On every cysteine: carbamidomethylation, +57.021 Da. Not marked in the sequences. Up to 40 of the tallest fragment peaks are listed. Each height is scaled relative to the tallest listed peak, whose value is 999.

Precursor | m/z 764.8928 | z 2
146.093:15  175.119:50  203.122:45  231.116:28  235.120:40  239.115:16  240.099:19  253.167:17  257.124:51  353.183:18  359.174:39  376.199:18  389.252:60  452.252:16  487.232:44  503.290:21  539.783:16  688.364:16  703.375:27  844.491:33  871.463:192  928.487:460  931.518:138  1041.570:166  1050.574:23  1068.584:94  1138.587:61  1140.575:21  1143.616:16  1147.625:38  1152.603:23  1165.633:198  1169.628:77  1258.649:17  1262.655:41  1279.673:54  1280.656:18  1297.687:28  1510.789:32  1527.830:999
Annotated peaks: 175.12 = y1; 231.12 = b2-H2O; 389.25 = y3; 844.49 = y7; 931.52 = y8; 1050.57 = y9-H2O; 1068.58 = y9; 1147.63 = y10-H2O; 1165.63 = y10; 1262.66 = y11-H2O; 1280.66 = y11
Top hit: FTDPHSNEVLTIR (almost certain)
Elemental formula: C67H105N19O22; Precursor error: +1.9 ppm; Backbone bonds with an ion: 7 of 12; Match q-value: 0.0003; Organism: Trichoplusia ni; Order not shown by the fragments: F1-T2, N7-L10, T11-I12

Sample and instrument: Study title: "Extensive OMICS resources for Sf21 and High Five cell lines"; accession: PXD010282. The study's record names Spodoptera frugiperda and Trichoplusia ni. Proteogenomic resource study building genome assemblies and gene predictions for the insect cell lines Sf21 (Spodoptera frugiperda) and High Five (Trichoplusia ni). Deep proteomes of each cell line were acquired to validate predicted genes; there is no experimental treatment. Conditions of this sample: strain: High Five; material: cells; extract: tryptic peptides, high pH reversed-phase prefractionated; method: MaxQuant Andromeda peak list, HCD FTMS. The proteins had been digested by trypsin. Multiply charged fragments may be listed at their singly charged m/z, since the data were charge-deconvoluted.